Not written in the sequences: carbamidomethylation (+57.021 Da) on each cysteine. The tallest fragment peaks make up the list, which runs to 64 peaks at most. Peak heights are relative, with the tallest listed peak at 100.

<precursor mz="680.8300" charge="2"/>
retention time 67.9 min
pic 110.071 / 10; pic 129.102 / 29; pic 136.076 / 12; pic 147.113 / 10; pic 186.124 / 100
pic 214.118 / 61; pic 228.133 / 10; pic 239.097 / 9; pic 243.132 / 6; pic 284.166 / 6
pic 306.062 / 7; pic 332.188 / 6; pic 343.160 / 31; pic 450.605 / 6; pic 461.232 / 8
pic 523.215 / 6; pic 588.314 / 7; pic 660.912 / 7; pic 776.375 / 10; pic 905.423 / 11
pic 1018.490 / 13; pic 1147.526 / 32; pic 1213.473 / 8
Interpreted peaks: y1-H2O+ = 129.102, y1+ = 147.113, a2+ = 186.124, b2+ = 214.118, int(EL) = 243.132, y3+ = 332.188, b3+ = 343.160, y4+ = 461.232, y7+ = 776.375, y8+ = 905.423, y9+ = 1018.490, y10+ = 1147.526
Putative peptide: NVELESDIENAK (confidence 99%)
Mods: none
Formula: C56H93N15O24
Monoisotopic mass: 1359.6518 Da
Precursor mass error: -4.7 ppm
Backbone bonds with an ion: 7 of 11
From protein: TPR_MLP1_2 domain-containing protein (npp-21, Q5WRT9)
Location: 518-529

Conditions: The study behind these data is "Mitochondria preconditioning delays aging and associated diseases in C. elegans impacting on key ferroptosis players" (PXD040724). Taxon: Caenorhabditis elegans. Experimental condition: material: whole worms; extract: tryptic digest of worm lysate. The proteins were cleaved with trypsin. Measured on Q Exactive.